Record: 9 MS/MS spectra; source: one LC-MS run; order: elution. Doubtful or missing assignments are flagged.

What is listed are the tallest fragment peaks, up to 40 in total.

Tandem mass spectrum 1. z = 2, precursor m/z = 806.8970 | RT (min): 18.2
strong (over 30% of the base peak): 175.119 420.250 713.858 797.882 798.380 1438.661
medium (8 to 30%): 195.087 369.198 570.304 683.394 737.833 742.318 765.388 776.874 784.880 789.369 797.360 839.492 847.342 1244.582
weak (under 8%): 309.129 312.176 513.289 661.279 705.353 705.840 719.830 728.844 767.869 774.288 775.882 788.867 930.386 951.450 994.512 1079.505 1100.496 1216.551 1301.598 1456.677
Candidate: no reliable match
Neutral mass: 1611.779 Da

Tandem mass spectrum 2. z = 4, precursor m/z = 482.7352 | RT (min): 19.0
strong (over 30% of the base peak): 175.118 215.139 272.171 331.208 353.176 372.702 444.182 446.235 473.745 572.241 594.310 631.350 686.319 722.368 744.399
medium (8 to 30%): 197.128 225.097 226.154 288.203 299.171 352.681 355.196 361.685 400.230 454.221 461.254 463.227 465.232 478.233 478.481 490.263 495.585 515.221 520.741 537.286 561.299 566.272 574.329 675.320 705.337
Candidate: HSVSRHHEASTHADISR at M+1
Certainty: low
Neutral mass: 1926.912 Da (M+1 peak)
Annotated peaks: {"175.118": "y1", "490.263": "y4", "561.299": "y5", "454.221": "y12^3+", "225.097": "b2", "352.681": "b6^2+", "478.233": "precursor-17^4+", "478.481": "precursor-17^4+ isotope"}

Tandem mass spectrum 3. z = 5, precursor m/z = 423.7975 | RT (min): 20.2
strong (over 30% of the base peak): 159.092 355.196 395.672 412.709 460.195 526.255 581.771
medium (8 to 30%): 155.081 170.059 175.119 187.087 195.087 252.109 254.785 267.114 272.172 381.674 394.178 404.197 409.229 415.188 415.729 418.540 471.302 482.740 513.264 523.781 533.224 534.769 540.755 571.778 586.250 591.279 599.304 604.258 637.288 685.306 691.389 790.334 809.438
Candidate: NHHGSAWEQ(+0.98)SRDGSRHPR
Certainty: high
Competing matches: NHHGSAWEQSRDGSRHPR at M+1 (very low)
Modified residues: deamidation on Q9 | Cleavages seen: 11 of 17 | Organism: Homo sapiens | Neutral mass: 2113.951 Da
Annotated peaks (best match): {"175.119": "y1", "272.172": "y2", "409.229": "y3", "355.196": "y6^2+", "412.709": "y7^2+", "252.109": "b2", "195.087": "b3^2+", "533.224": "b5", "267.114": "b5^2+", "604.258": "b6", "790.334": "b7", "395.672": "b7^2+", "460.195": "b8^2+", "404.197": "y7-17^2+", "586.250": "b6-18", "159.092": "immonium W"}

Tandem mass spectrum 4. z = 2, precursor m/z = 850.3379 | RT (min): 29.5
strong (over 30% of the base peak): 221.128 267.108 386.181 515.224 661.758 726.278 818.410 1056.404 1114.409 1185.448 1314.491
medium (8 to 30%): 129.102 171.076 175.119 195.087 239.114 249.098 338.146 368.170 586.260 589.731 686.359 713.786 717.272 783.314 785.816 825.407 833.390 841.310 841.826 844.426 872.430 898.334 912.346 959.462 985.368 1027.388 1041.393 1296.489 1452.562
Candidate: TFHEASEDC(+305.07)ISR
Certainty: high
Modified residues: glutathionylation on C9 | Cleavages seen: 8 of 11 | Organism: Homo sapiens | Neutral mass: 1698.661 Da
Annotated peaks: {"175.119": "y1", "783.314": "y4", "898.334": "y5", "1027.388": "y6", "1114.409": "y7", "1185.448": "y8", "1314.491": "y9", "726.278": "y10^2+", "386.181": "b3", "515.224": "b4", "586.260": "b5", "1296.489": "y9-18", "717.272": "y10-18^2+", "368.170": "b3-18", "221.128": "a2", "841.826": "precursor-17^2+", "239.114": "int. HE-28", "249.098": "int. HE-18", "267.108": "int. HE", "338.146": "int. HEA"}

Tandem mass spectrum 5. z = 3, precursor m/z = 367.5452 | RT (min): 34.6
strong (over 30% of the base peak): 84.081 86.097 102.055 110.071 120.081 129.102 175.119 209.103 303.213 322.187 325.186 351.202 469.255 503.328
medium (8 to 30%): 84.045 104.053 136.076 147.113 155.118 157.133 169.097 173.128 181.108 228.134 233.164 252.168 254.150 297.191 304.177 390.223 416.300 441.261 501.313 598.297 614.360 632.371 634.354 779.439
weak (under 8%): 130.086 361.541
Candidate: HALFESIKR
Certainty: very high
Modified residues: none | Cleavages seen: 7 of 8 | Organism: Homo sapiens | Neutral mass: 1099.614 Da
Annotated peaks: {"175.119": "y1", "303.213": "y2", "416.300": "y3", "503.328": "y4", "252.168": "y4^2+", "632.371": "y5", "779.439": "y6", "390.223": "y6^2+", "209.103": "b2", "322.187": "b3", "469.255": "b4", "598.297": "b5", "614.360": "y5-18", "304.177": "b3-18", "181.108": "a2", "441.261": "a4", "361.541": "precursor-18^3+", "84.045": "immonium E-18", "84.081": "immonium K-17", "86.097": "immonium L/I", "102.055": "immonium E", "110.071": "immonium H", "120.081": "immonium F"}

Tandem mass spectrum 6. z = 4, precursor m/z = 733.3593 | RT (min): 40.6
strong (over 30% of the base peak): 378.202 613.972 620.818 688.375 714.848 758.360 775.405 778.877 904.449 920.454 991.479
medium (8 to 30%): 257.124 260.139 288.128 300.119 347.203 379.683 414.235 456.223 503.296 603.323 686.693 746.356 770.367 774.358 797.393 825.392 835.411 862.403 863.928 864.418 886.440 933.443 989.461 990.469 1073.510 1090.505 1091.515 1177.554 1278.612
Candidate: GAAGPP(+15.99)GPP(+15.99)GAAGTP(+15.99)GLQGMP(+15.99)GERGGLGSP(+15.99)GPK
Certainty: very low
Neutral mass: 2929.408 Da
Annotated peaks: {"414.235": "y4", "620.818": "y13^2+", "714.848": "y15^2+", "778.877": "y16^2+", "863.928": "y18^2+", "920.454": "y19^2+", "613.972": "y19^3+", "257.124": "b4", "862.403": "b11", "933.443": "b12", "990.469": "b13", "1091.515": "b14", "1073.510": "b24^2+", "770.367": "y16-17^2+", "300.119": "int. P(+15.99)GE", "456.223": "int. P(+15.99)GER"}

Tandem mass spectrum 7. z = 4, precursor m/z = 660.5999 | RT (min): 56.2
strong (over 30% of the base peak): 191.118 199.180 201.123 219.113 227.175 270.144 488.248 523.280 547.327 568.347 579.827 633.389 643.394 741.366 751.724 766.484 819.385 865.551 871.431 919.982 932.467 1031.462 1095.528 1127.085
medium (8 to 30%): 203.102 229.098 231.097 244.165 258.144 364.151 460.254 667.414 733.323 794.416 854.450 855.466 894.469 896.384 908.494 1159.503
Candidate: ISSVPAINNRLEHLYLNN(+0.98)NSIEK
Certainty: very low
Competing matches: ISSVPAINNRLEHLYLNNN(+0.98)SIEK (very low); ISSVPAINNRLEHLYLN(+0.98)NNSIEK (very low)
Organism: Homo sapiens | Neutral mass: 2638.370 Da
Annotated peaks (best match): {"819.385": "y7", "932.467": "y8", "1095.528": "y9", "1127.085": "y19^2+", "751.724": "y19^3+", "201.123": "b2", "854.450": "b15^2+", "258.144": "y2-18", "270.144": "b3-18"}

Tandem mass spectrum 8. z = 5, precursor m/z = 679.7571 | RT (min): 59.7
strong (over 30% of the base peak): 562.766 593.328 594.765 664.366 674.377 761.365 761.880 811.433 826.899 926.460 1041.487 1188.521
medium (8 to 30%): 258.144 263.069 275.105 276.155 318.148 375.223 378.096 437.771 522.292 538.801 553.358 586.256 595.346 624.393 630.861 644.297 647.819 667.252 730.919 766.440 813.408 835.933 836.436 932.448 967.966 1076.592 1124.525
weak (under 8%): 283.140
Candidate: KVADALTN(+0.98)AVAHVDDMPNALSALSDLHAHKLR
Certainty: low
Competing matches: KVADALTNAVAHVDDMPN(+0.98)ALSALSDLHAHKLR (very low)
Neutral mass: 3393.749 Da
Annotated peaks (best match): {"553.358": "y4", "624.393": "y5", "437.771": "y7^2+", "1076.592": "y9", "538.801": "y9^2+", "595.346": "y10^2+", "630.861": "y11^2+", "674.377": "y12^2+", "730.919": "y13^2+", "766.440": "y14^2+", "826.899": "b16^2+", "932.448": "b18^2+", "967.966": "b19^2+", "283.140": "int. PNA"}

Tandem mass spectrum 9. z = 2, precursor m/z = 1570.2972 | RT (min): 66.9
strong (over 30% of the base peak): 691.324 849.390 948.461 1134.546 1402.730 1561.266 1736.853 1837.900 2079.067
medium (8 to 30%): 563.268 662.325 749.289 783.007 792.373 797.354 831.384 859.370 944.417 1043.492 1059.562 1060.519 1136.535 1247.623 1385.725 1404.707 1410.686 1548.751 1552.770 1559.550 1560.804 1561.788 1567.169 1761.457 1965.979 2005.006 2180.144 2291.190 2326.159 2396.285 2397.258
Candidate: AGALNSNDAFVLKTPSAAYLWVGTGASEAEK at M+1
Certainty: high
Modified residues: none | Cleavages seen: 14 of 30 | Organism: Homo sapiens | Neutral mass: 3138.580 Da (M+1 peak)
Annotated peaks: {"563.268": "y5", "691.324": "y7", "792.373": "y8", "849.390": "y9", "948.461": "y10", "1134.546": "y11", "1247.623": "y12", "1410.686": "y13", "1552.770": "y15", "1736.853": "y17", "1837.900": "y18", "1965.979": "y19", "2079.067": "y20", "2396.285": "y23", "1060.519": "b11", "1402.730": "b14", "2005.006": "b20", "831.384": "y9-18", "1404.707": "y27-18^2+", "797.354": "b9-17", "944.417": "b10-17", "1043.492": "b11-17", "1385.725": "b14-17", "1560.804": "precursor-18^2+", "1561.266": "precursor-17^2+"}

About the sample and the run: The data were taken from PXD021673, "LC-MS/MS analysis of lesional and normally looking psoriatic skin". The sample comes from Homo sapiens. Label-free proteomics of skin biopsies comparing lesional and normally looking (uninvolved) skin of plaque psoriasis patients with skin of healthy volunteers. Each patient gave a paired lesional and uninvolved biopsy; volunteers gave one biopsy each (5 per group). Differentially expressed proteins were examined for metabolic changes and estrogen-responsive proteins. The sample: material: healthy skin; clinical group: healthy volunteer. Proteins were subjected to digestion with trypsin. For these measurements the instrument was Q Exactive and fragmentation was done by HCD.